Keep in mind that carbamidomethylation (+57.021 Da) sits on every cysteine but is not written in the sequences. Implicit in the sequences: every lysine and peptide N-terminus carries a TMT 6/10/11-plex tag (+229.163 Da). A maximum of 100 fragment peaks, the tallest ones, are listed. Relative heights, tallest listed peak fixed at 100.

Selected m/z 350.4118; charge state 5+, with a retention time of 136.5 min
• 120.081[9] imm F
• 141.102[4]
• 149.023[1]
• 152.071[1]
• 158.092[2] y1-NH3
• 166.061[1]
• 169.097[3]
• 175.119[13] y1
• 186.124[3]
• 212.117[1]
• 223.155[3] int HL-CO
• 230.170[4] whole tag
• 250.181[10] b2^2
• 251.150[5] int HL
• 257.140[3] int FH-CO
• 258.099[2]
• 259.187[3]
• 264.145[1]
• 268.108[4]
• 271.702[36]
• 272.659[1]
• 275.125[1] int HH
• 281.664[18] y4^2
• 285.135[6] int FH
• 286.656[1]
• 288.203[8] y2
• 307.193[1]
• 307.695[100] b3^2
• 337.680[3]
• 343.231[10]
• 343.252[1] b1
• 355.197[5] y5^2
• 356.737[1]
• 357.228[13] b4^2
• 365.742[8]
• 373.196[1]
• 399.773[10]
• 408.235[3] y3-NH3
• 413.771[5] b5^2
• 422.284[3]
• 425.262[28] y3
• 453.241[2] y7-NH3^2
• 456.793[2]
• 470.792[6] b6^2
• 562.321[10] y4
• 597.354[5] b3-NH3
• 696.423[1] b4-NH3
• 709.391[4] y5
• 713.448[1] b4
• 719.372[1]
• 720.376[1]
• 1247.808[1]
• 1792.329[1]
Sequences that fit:
1. IRDVINVFHHLR (very high)
Chemical formula: C77[13C]4H131N24[15N]O18
Monoisotopic mass: 1747.0208 Da
Precursor mass error: +1.0 ppm
Explained intensity: 72%
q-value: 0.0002
Protein match: Cyclin-L1 (CCNL1, Q9UK58)
Protein positions: 146-157
Order taken from the database: none

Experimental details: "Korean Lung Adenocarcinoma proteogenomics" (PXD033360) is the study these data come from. Sample origin: Homo sapiens. Peptides were generated by digestion with trypsin. Which instrument and fragmentation? Q Exactive and HCD.